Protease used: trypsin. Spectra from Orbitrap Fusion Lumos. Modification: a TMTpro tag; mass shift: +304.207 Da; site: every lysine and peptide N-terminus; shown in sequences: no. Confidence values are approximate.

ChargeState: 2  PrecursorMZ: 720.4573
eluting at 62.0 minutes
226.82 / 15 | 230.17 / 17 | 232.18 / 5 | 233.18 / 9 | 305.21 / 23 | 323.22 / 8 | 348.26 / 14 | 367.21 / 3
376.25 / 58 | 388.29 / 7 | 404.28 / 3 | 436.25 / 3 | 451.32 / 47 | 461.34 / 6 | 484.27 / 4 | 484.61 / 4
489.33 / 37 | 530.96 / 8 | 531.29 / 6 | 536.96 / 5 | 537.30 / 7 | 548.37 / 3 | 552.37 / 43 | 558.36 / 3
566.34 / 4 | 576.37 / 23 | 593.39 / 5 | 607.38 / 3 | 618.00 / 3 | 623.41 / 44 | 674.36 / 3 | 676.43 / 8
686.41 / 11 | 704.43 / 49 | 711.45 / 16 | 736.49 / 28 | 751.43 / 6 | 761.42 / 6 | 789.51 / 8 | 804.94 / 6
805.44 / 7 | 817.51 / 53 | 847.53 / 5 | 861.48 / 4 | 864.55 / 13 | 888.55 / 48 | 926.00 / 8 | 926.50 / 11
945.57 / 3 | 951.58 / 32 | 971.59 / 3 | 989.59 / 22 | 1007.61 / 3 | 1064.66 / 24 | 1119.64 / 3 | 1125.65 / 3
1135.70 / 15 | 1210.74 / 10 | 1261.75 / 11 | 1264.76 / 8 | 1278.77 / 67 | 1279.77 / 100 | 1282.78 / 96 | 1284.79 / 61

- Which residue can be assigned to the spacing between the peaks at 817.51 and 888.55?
  Gap: 71.04 | Match: alanine (A) | Residue mass: 71.04

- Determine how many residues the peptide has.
  Number of residues: 8.

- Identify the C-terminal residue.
  The residue is lysine (K).

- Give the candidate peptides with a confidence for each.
    ALSQLATK (99%)

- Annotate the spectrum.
  305.21 [intact tag]; 348.26 [a1]; 376.25 [b1]; 451.32 [y1]; 461.34 [a2]; 489.33 [b2]; 548.37 [a3]; 552.37 [y2]; 558.36 [b3-H2O]; 576.37 [b3]; 623.41 [y3]; 676.43 [a4]; 686.41 [b4-H2O]; 704.43 [b4]; 711.45 [p-H2O^2]; 736.49 [y4]; 789.51 [a5]; 817.51 [b5]; 847.53 [y5-NH3]; 864.55 [y5]; 888.55 [b6]; 951.58 [y6]; 971.59 [b7-H2O]; 989.59 [b7]; 1064.66 [y7]

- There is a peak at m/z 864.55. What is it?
  m/z 864.55 is y5: the last 5 residues (QLATK), charge 1+.

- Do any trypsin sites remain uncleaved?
  None were missed.

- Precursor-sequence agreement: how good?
  That is an error of -0.3 ppm, since the calculated m/z is 720.4575.